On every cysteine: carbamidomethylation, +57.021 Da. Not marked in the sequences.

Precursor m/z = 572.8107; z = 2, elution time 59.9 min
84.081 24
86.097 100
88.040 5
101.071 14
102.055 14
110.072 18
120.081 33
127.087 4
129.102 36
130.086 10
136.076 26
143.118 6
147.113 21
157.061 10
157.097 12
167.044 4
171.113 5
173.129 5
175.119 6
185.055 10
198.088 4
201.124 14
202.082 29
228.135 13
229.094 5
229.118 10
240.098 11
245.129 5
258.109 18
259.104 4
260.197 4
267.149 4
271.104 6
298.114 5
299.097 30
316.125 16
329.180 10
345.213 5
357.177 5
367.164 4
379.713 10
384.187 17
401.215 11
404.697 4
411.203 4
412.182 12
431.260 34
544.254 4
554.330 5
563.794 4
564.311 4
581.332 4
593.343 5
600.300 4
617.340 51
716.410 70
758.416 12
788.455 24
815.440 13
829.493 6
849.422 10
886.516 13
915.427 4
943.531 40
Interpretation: SNGGIVWGNIK
Assignment confidence: near certain
PTMs: none
Precursor error: +2.8 ppm
Matched intensity: 59%
Bond coverage: 8 of 10
Protein: Mis18-binding protein 1 (MIS18BP1, Q6P0N0)
Location: 1067-1077
Neutral mass: 1143.607 Da
Residues the ladder does not order: S1-N2, G8-N9
Matched peaks:
86.097	Imm-L/I
716.410	y6
617.340	y5
943.531	y9
129.102	y1-H2O
431.260	y4
299.097	b4-NH3
202.082	b2
84.081	Imm-K-NH3
147.113	y1
316.125	b4
228.135	int(NI)
886.516	y8
412.182	b5-NH3
185.055	b2-NH3
130.086	y1-NH3
829.493	y7
143.118	int(GI-CO)
229.094	int(NGG)
171.113	int(GI)
298.114	b4-H2O
260.197	y2
259.104	b3
411.203	b5-H2O

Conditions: The sample material stems from Homo sapiens. Experimental condition: strain: U2OS; treatment: untreated; time: 0 h; extract: His10-SUMO-2 conjugate purification (denaturing). The proteins had been digested by trypsin. Fragmentation = HCD.